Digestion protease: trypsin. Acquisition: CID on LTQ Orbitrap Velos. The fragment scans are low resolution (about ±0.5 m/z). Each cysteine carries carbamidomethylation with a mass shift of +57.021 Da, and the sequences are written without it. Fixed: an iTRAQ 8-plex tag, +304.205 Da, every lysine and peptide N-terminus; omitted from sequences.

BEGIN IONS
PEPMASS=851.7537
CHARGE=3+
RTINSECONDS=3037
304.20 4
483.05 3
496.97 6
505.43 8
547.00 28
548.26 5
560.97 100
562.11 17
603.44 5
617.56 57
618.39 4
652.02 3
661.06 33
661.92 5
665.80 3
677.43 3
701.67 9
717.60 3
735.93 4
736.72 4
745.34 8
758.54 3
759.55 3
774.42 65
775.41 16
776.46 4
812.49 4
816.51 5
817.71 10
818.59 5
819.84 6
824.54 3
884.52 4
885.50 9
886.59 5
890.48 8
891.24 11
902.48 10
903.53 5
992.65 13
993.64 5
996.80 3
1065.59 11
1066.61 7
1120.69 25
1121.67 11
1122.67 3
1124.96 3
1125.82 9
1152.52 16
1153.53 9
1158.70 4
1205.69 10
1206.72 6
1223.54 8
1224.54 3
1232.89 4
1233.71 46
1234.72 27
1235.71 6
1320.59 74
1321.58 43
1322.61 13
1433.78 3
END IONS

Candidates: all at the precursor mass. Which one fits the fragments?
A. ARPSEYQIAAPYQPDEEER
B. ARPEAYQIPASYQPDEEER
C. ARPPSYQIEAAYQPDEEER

ARPEAYQIPASYQPDEEER (B).

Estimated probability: 0.99
Matched peaks: b7 2+ (560.97), y11 (1320.59), y6 (774.42), b8 2+ (617.56), b8 (1233.71), y11 M+1 (1321.58), y11 2+ (661.06), b8 M+1 (1234.72), b7 (1120.69), y9 (1152.52), y6 M+1 (775.41), b6 (992.65), y8 (1065.59), b7 M+1 (1121.67), y7 (902.48), b12-H2O 2+ (817.71), b10 2+ (701.67), y9 M+1 (1153.53), y7-NH3 (885.50), b17 2+ (1125.82), b13 2+ (890.48), y10 (1223.54), y8 M+1 (1066.61), b6 2+ (496.97), y10-H2O 2+ (603.44), b6 M+1 (993.64), y7 M+1 (903.53), y7-NH3 M+1 (886.59), y7-H2O (884.52), b11-H2O 2+ (735.93), y2 (304.20), b5-NH3 (812.49), b15 2+ (996.80), b4 (758.54), y12 2+ (717.60), y10 M+1 (1224.54), y5 (677.43), y12 (1433.78)